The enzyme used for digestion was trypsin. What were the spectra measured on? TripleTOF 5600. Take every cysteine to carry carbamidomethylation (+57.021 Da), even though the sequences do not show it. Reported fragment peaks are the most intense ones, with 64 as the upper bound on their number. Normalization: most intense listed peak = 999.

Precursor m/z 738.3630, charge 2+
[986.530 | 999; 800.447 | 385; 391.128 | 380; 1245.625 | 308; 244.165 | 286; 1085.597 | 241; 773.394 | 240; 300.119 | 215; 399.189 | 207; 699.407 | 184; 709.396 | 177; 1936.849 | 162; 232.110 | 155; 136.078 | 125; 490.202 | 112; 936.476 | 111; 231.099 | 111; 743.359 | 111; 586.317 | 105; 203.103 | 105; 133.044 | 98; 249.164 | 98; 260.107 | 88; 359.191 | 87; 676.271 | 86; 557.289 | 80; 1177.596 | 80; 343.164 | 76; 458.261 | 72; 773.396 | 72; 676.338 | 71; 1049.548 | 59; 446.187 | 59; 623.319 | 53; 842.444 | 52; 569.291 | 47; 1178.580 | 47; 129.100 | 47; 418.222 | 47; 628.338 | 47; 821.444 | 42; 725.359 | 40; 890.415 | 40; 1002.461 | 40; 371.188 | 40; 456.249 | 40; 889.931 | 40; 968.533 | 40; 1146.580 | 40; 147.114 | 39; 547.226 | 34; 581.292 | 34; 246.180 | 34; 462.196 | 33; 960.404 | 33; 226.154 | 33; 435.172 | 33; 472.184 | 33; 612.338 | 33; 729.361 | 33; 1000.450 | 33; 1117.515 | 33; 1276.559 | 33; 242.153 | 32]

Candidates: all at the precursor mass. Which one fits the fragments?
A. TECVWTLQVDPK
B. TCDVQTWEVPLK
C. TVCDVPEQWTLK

TECVWTLQVDPK (A).

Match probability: 0.99
Interpreted peaks:
- y1+ +K, 147.114
- y2+ +P, 244.165
- y3+ +D, 359.191
- y4+ +V, 458.261
- y5+ +Q, 586.317
- y6+ +L, 699.407
- y7+ +T, 800.447
- y8+ +W, 986.530
- y9+ +V, 1085.597
- y10+ +C, 1245.625
- y10++, 623.319
- b2+ +TE, 231.099
- b3+ +C, 391.128
- b4+ +V, 490.202
- b5+ +W, 676.271
- b7+ +TL, 890.415
- b9+ +QV, 1117.515
- y2-H2O+, 226.154
- y5-NH3+, 569.291
- y8-H2O+, 968.533
- b4-H2O+, 472.184
- b8-H2O+, 1000.450
- a2+, 203.103
- p-H2O++, 729.361
- internal CV-CO, 232.110
- internal CV, 260.107
- internal QVD, 343.164
- internal CVW, 446.187
- immonium C(cam), 133.044